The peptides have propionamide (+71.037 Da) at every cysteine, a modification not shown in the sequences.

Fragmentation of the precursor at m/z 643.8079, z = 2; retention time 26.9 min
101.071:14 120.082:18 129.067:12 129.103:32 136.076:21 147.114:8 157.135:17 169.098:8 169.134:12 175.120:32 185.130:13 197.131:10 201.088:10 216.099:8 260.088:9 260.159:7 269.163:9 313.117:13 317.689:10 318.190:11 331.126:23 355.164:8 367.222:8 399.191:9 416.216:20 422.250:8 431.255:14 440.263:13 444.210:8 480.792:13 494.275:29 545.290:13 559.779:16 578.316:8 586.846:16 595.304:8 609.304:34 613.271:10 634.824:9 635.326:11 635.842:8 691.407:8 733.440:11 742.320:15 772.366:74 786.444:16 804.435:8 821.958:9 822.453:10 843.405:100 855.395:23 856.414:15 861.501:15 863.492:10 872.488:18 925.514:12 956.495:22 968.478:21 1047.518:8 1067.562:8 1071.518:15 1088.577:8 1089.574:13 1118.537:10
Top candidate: AGSDLAYDTAFR [near certain, 99%]
Mods: none
Formula: C56H83N15O20
Calculated monoisotopic mass: 1285.5939 Da
Backbone bonds with an ion: 8 of 11
Measured neutral mass: 1285.601 Da
Residues whose order the peaks leave open: A1-G2, T9-F11
Peak identities: 101.071 (a(2)) | 120.082 (imm F) | 129.067 (b(2)) | 136.076 (imm Y) | 157.135 (int LA-CO) | 175.120 (y(1)) | 185.130 (int LA) | 216.099 (b(3)) | 260.088 (int GSD) | 313.117 (b(4)-H2O) | 331.126 (b(4)) | 416.216 (a(5)) | 444.210 (b(5)) | 494.275 (y(4)) | 609.304 (y(5)) | 772.366 (y(6)) | 843.405 (y(7)) | 956.495 (y(8)) | 1071.518 (y(9))

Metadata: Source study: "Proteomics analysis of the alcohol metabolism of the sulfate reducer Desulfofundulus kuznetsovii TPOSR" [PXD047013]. Taxonomy: Desulfofundulus sp. TPOSR. Sample conditions: strain: TPOSR (DSM 110707); genome: GCF_011393055.1; material: cells; treatment: lactate (20 mM) as electron donor; time: mid-exponential phase. For digestion, trypsin was used. Tandem mass spectra were obtained on Orbitrap Exploris 480 by means of HCD fragmentation.